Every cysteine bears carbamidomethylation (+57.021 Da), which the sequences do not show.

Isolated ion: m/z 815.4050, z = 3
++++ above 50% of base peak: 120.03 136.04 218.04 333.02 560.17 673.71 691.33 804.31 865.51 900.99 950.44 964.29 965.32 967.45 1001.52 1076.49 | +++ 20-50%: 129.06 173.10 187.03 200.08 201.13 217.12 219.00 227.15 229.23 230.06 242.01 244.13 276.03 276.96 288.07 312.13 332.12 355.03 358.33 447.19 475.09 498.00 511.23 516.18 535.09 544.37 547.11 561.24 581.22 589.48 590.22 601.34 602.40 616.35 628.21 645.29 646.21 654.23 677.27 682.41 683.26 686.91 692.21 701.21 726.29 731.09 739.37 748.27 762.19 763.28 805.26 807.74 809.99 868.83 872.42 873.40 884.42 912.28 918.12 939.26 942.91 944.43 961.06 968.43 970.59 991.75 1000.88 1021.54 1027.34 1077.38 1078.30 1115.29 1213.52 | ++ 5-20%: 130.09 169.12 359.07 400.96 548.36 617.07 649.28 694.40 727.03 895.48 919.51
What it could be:
- KGDYANISDLTADLYLMLDNAK	99%
Calculated mass: 2443.1941 Da
Share of listed intensity explained: 28%
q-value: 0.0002
Precursor neutral mass: 2443.193 Da
Assignments:
218.04 y2
332.12 y3
447.19 y4
560.17 y5
691.33 y6
804.31 y7
967.45 y8
535.09 b5
649.28 b6
762.19 b7
964.29 b9
590.22 b11²⁺
683.26 b13²⁺
739.37 b14²⁺
942.91 b17²⁺
200.08 y2-H2O
136.04 Imm-Y
561.24 y5+i
692.21 y6+i
805.26 y7+i
968.43 y8+i

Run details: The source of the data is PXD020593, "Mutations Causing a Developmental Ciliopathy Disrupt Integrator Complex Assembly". The study covers Drosophila melanogaster and Homo sapiens. Recorded for this sample: strain: S2. The proteins were cleaved with trypsin. What were the spectra measured on? Orbitrap Fusion. Fragment masses are of low resolution, good to about 0.5 m/z.